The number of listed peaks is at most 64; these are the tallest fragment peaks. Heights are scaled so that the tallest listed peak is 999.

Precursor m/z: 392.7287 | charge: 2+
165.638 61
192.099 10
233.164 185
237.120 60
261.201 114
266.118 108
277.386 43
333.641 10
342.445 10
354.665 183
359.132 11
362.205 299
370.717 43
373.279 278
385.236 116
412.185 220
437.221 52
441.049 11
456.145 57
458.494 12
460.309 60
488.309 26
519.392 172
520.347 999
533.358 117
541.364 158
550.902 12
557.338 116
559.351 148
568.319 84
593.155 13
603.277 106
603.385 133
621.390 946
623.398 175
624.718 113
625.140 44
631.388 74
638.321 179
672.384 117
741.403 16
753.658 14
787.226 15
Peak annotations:
373.279	y3
559.351	y5
412.185	b5
Call: GPAEGLLK, probability 80%
Precursor neutral mass: 783.443 Da

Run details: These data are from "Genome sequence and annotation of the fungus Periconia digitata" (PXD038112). Biological source: Periconia digitata. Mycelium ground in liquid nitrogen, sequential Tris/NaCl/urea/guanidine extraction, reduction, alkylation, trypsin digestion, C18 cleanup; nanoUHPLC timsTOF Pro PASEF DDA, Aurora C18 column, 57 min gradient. Recorded for this sample: strain: Y3 (CNCM I-4278); material: mycelium. Proteins were digested with trypsin. MS/MS acquired on timsTOF Pro.